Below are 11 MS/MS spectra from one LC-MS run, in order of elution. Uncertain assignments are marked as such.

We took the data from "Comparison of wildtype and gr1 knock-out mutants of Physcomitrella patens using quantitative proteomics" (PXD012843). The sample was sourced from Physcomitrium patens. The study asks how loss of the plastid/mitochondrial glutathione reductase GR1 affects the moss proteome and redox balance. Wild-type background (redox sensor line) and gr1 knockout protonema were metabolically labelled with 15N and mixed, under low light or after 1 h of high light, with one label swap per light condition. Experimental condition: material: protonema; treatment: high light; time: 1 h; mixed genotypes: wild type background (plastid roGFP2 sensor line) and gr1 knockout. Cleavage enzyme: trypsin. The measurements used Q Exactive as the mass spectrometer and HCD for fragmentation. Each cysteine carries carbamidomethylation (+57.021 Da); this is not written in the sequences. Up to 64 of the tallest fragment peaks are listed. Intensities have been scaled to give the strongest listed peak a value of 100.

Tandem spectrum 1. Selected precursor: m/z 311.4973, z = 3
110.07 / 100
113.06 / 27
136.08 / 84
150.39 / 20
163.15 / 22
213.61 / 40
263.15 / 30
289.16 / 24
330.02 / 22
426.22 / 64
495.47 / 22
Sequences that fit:
1) VGSYVHGGR selected as M+1 [more likely than not]
Assignments: 110.07 = imm(H), 136.08 = imm(Y), 213.61 = y4++, 263.15 = y5++, 289.16 = y3, 426.22 = y4

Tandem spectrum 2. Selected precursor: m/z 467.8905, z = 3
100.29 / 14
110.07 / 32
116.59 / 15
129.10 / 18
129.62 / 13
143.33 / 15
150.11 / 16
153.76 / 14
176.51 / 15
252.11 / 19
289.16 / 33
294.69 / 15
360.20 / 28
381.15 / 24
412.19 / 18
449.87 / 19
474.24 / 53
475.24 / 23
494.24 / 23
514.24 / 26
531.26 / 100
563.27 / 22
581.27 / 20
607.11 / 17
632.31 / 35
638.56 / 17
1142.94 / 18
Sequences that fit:
1) GGHELSSTTGNAGGR selected as M+1 [almost certain]
Mods: none
Molecular formula: C54H89N21O23
Assignments: 110.07 = imm(H), 252.11 = b3, 289.16 = y3, 360.20 = y4, 381.15 = b4, 474.24 = y5, 494.24 = b5, 514.24 = y6-NH3, 531.26 = y6, 581.27 = b6, 632.31 = y7

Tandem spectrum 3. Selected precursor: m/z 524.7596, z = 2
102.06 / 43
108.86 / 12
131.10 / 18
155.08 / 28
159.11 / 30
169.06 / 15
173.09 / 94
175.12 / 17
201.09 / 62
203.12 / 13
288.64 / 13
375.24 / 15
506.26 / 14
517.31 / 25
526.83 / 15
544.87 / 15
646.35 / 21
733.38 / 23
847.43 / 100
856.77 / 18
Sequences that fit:
1) AEGGSEAASLR selected as M+1 [almost certain]
Mods: none
Molecular formula: C41H70N14O18
Assignments: 102.06 = imm(E), 173.09 = a2, 175.12 = y1, 201.09 = b2, 375.24 = y3, 517.31 = y5, 646.35 = y6, 733.38 = y7, 847.43 = y9

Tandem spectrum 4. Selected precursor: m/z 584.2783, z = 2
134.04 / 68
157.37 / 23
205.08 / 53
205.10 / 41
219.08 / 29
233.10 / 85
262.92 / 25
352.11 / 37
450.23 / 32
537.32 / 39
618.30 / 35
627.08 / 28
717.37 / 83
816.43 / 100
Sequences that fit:
1) GAPHPASVVM[Oxidation]AD [highly likely]
Mods: oxidation on M10
Molecular formula: C49H78N14O17S
Assignments: 134.04 = y1, 205.08 = y2, 219.08 = int. M[Oxidation]A, 352.11 = y3, 618.30 = b7, 717.37 = b8, 816.43 = b9

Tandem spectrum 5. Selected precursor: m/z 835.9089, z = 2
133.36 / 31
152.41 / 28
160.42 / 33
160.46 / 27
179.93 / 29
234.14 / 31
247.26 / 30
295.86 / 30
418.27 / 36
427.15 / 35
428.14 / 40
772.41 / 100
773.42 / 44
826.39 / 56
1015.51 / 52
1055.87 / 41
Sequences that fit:
1) QSDNPLNEPQEIASK selected as M+1 [highly likely]
Mods: none
Molecular formula: C69H112N20O28
Assignments: 234.14 = y2, 418.27 = y4, 427.15 = b4-H2O, 428.14 = b4-NH3, 772.41 = y7, 826.39 = p-H2O++, 1015.51 = y9

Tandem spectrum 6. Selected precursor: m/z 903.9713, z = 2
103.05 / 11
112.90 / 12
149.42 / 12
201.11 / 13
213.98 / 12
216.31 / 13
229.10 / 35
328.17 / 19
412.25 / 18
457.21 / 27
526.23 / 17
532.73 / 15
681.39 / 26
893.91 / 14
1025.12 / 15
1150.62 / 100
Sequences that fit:
1) PMVESIPADSVPTAPAPK [highly likely]
Mods: none
Molecular formula: C80H131N19O26S
Assignments: 201.11 = a2, 229.10 = b2, 328.17 = b3, 412.25 = y4, 457.21 = b4, 526.23 = b5-H2O, 681.39 = y7, 1150.62 = y12

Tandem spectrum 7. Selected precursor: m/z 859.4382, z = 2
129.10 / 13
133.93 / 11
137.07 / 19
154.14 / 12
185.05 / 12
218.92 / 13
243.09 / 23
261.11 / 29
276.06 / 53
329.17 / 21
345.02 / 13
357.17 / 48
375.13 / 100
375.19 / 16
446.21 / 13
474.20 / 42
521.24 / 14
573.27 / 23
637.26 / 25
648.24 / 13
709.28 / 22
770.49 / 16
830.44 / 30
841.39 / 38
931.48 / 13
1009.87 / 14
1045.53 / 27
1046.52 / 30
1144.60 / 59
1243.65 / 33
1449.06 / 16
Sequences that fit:
1) CDVVVVNTPLTDQTR selected as M+1 [almost certain]
Mods: only the fixed ones
Molecular formula: C71H121N21O26S
Assignments: 276.06 = b2, 375.13 = b3, 446.21 = a4, 474.20 = b4, 573.27 = b5, 830.44 = y7, 931.48 = y8, 1045.53 = y9, 1144.60 = y10, 1243.65 = y11

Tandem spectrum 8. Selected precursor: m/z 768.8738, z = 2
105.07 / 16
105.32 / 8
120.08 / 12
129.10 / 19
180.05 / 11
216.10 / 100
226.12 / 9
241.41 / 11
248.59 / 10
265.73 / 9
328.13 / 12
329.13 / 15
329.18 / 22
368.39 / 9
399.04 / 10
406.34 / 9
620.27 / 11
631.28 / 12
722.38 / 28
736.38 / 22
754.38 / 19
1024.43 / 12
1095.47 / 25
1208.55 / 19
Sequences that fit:
1) SQILAQEFGWDKD [highly likely]
Mods: none
Molecular formula: C69H101N17O23
Assignments: 120.08 = imm(F), 216.10 = b2, 329.18 = b3, 620.27 = y5, 1024.43 = y8, 1095.47 = y9, 1208.55 = y10

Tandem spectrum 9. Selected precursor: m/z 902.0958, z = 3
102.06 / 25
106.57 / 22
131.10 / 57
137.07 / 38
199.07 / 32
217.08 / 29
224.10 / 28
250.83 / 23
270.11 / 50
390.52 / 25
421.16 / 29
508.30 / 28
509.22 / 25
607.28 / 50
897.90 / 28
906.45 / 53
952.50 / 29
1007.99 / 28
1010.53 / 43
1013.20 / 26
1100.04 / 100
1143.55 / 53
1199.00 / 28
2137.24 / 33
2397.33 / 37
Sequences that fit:
1) ESAESPSGFSFVGCHISGSGTIYLGR selected as M+2 [about even]
Assignments: 102.06 = a1, 199.07 = b2-H2O, 217.08 = b2, 270.11 = b3-H2O, 1007.99 = y19++, 1010.53 = y10, 1100.04 = y21++, 1143.55 = y22++

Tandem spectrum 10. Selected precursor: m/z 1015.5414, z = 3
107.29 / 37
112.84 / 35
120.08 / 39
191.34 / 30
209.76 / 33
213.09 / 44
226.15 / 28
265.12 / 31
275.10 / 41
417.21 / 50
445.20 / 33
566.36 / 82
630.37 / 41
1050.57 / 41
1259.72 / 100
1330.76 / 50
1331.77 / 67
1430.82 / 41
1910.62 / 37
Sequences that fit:
1) EYGLVDGVIGDGNPDIVAPIGSPIEPPKPK selected as M+1 [less likely]
2) EYGLVDGVIGDGNPDLVAPIGSPIEPPKPK selected as M+1 [less likely]
Assignments (best match): 213.09 = int. PD, 265.12 = a2, 275.10 = b2-H2O, 445.20 = b4-H2O, 566.36 = y5, 630.37 = y12++, 1259.72 = y12, 1330.76 = y13

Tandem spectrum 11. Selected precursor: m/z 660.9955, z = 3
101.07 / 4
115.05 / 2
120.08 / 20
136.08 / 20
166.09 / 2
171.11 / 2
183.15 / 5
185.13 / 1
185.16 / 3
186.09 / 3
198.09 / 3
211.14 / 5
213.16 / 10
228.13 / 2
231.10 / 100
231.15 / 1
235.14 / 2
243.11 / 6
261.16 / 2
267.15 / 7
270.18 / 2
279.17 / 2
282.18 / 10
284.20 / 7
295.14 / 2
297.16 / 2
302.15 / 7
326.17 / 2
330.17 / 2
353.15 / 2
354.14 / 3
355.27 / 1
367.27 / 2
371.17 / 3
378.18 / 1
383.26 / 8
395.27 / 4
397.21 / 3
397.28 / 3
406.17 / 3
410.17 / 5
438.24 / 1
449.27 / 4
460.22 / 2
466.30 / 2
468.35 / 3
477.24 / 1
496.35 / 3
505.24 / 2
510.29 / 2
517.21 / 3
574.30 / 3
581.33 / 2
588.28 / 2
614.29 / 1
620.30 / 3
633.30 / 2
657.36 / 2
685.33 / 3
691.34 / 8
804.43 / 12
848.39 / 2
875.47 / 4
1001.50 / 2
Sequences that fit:
1) FFDPLALAGSVQGGQYVPD [highly likely]
Mods: none
Molecular formula: C92H133N21O28
Assignments: 101.07 = imm(Q), 115.05 = int. GG, 120.08 = imm(F), 136.08 = imm(Y), 183.15 = int. PL-CO, 185.13 = int. LA, 186.09 = int. QG, 211.14 = int. PL, 228.13 = int. VQ, 231.10 = y2, 243.11 = int. QGG, 267.15 = a2, 282.18 = int. PLA, 295.14 = b2, 326.17 = int. DPL, 330.17 = y3, 371.17 = int. QGGQ, 395.27 = int. PLAL, 397.21 = int. DPLA, 406.17 = int. GGQY, 410.17 = b3, 466.30 = int. PLALA, 620.30 = b5, 691.34 = b6, 804.43 = b7, 875.47 = b8, 1001.50 = b10-H2O